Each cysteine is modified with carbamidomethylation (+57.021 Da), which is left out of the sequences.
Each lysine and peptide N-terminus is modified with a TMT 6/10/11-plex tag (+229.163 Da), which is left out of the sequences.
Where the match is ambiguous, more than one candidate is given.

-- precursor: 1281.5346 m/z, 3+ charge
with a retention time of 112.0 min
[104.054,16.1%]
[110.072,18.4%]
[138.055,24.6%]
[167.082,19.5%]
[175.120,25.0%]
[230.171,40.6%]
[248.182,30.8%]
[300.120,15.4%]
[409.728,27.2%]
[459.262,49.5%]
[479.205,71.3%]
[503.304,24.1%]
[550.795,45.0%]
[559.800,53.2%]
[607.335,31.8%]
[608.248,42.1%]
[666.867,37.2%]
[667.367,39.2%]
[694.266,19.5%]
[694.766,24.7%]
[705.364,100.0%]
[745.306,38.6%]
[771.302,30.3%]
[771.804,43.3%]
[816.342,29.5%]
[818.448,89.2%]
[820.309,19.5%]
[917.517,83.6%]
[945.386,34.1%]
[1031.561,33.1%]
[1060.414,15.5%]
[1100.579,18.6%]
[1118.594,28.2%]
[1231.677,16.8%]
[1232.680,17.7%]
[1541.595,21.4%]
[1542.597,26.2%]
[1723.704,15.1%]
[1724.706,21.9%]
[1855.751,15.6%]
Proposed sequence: SSVSDLVNSLTSEMLMLS(ph)PGS(ph)EEDEAHEGCSR (fair, 80%); SSVSDLVNSLTS(ph)EMLMLSPGS(ph)EEDEAHEGCSR (speculative, 5%)
Positional isomers that this scan does not fully resolve.
Protein match: Synaptotagmin-7 (Syt7, Q9R0N7); Residues: 102-133; Organism: Mus musculus; Neutral mass: 3841.582 Da
Fragment ions for the leading candidate: 104.054 -> immonium M, 110.072 -> immonium H, 175.120 -> y1, 230.171 -> cleaved tag, 479.205 -> y4, 503.304 -> b3, 608.248 -> y5, 694.266 -> y12-H3PO4^2, 694.766 -> y12-H3PO4^2 M+1, 705.364 -> b5, 745.306 -> y6, 771.302 -> y14-H3PO4^2, 771.804 -> y14-H3PO4^2 M+1, 816.342 -> y7, 818.448 -> b6, 917.517 -> b7, 945.386 -> y8, 1031.561 -> b8, 1060.414 -> y9, 1100.579 -> b9-H2O, 1118.594 -> b9, 1231.677 -> b10, 1232.680 -> b10 M+1, 1541.595 -> y14-H3PO4, 1542.597 -> y14-H3PO4 M+1

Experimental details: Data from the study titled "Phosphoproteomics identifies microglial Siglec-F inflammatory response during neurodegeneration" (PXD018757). The specimen is from Mus musculus. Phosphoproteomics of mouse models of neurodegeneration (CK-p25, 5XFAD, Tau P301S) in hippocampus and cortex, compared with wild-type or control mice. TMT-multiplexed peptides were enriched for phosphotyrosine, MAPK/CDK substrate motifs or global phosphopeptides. Protease for the digest: trypsin. How were the ions fragmented? By HCD.